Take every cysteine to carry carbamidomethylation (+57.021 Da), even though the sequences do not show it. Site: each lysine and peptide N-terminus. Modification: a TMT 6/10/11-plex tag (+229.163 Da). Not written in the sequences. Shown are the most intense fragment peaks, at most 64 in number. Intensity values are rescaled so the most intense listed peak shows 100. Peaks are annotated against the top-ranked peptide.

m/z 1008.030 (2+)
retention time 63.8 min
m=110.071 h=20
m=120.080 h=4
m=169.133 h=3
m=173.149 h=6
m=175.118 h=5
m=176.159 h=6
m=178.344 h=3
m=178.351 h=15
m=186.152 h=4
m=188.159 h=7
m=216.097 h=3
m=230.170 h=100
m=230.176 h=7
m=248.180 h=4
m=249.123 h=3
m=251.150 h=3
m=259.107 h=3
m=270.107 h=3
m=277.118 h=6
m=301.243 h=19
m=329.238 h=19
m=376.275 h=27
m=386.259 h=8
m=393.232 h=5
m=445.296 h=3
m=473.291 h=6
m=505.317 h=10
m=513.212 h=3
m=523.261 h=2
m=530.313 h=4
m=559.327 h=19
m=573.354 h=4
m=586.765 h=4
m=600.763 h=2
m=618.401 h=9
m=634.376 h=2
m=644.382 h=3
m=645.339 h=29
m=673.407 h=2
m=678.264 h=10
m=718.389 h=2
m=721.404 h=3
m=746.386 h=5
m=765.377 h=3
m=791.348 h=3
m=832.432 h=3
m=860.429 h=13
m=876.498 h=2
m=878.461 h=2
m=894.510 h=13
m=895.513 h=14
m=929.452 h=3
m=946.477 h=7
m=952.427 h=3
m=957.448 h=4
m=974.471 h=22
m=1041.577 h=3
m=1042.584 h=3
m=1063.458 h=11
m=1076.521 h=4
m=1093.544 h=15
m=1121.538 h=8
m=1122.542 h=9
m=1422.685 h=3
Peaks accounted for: {"376.275": "y1 +K", "505.317": "y2 +E", "618.401": "y3 +L", "894.510": "y5 +P(+15.99)Y", "1041.577": "y6 +F", "329.238": "b1 +V", "386.259": "b2 +G", "473.291": "b3 +S", "530.313": "b4 +G", "645.339": "b5 +D", "746.386": "b6 +T", "860.429": "b7 +N", "974.471": "b8 +N", "1121.538": "b9 +F", "876.498": "y5-H2O", "957.448": "b8-NH3", "301.243": "a1", "445.296": "a3", "718.389": "a6", "832.432": "a7", "946.477": "a8", "1093.544": "a9", "120.080": "imm(F)", "230.170": "cleaved tag", "895.513": "y5+i", "1042.584": "y6+i", "1122.542": "b9+i"}
Candidate peptides: {"VGSGDTNNFP(+15.99)YLEK": 0.75}
Observed mass: 2014.045 Da

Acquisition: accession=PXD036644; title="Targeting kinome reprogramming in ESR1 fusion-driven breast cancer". Organisms in this study: Homo sapiens and Mus musculus. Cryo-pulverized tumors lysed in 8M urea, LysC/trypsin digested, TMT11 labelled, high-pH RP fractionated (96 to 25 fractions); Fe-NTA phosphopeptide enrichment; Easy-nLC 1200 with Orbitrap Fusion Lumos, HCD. Conditions of this sample: material: patient-derived xenograft tumor; clinical group: ER-positive breast cancer; fraction: 04. Peptides were generated by digestion with trypsin. Which fragmentation method? HCD.